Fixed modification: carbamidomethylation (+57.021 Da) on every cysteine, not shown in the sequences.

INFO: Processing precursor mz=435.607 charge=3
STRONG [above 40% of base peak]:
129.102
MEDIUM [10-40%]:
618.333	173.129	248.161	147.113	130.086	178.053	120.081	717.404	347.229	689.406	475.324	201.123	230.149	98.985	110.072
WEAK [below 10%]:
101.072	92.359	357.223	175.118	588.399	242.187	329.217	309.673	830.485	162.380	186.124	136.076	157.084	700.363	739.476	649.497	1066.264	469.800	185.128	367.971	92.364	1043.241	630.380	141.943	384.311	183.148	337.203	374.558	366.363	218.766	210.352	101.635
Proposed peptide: TVRFNVLKVTK
Confidence: 99%
Competing matches: -
PTMs: none
Calculated monoisotopic mass: 1303.7976 Da
Explained intensity: 72%
Order taken from the database: T1-V2, F4-N5
Fragment annotation:
- immonium F, 120.081
- y_1-18, 129.102
- y_1-17, 130.086
- y_1, 147.113
- a_2, 173.129
- b_2, 201.123
- y_2-18, 230.149
- int(LK), 242.187
- y_2, 248.161
- b_5(2+), 309.673
- y_3-18, 329.217
- y_3, 347.229
- b_3, 357.223
- y_4, 475.324
- b_5, 618.333
- a_6, 689.406
- b_6, 717.404
- b_7, 830.485

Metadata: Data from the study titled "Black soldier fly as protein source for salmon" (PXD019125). Derived from Salmo salar. Conditions of this sample: material: skin mucus; time: 7 weeks of feeding. Enzymatic digestion was performed using trypsin. Mass spectrometer Q Exactive, fragmentation HCD.